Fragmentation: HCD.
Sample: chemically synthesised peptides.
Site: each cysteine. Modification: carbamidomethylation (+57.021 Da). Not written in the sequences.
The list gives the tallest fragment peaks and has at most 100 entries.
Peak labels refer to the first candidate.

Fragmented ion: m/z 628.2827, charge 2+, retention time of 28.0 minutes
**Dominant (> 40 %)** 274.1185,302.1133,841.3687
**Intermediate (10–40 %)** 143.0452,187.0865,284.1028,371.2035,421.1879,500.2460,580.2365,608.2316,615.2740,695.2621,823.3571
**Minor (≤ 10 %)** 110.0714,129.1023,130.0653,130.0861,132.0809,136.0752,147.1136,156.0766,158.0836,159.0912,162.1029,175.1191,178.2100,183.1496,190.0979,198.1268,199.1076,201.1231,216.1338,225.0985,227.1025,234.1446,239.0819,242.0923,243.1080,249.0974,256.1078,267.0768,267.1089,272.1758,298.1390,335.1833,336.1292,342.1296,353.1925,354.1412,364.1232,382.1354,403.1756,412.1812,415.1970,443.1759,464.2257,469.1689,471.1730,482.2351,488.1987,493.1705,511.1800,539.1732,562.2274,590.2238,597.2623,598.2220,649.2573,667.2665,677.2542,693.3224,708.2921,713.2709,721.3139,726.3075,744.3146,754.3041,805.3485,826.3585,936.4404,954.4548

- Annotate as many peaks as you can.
  147.1136 y1 +K
234.1446 y2 +S
371.2035 y3 +H
500.2460 y4 +E
615.2740 y5 +D
744.3146 y6 +E
841.3687 y7 +P
421.1879 y7++
954.4548 y8 +L
302.1133 b2 +DW
415.1970 b3 +L
129.1023 y1-H2O
130.0861 y1-NH3
216.1338 y2-H2O
353.1925 y3-H2O
482.2351 y4-H2O
597.2623 y5-H2O
726.3075 y6-H2O
823.3571 y7-H2O
412.1812 y7-H2O++
936.4404 y8-H2O
284.1028 b2-H2O
274.1185 a2
199.1076 PE-CO internal
225.0985 HS internal
227.1025 PE internal
249.0974 EH-H2O internal
267.1089 EH internal
336.1292 EHS-H2O internal
342.1296 PED internal
354.1412 EHS internal
364.1232 DEH-H2O internal
382.1354 DEH internal
469.1689 DEHS internal
471.1730 PEDE internal
511.1800 EDEH internal
608.2316 PEDEH internal
695.2621 PEDEHS internal
110.0714 immonium H
159.0912 immonium W

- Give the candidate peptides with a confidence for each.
    DWLPEDEHSK (firm)

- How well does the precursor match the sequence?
  With a calculated m/z of 628.2831, the error comes to -0.7 ppm.

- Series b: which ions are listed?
  b2 and b3.

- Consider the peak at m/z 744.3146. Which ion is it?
  The ion y6 gives the peak at m/z 744.3146; it corresponds to the last 6 residues (EDEHSK), charge 1+.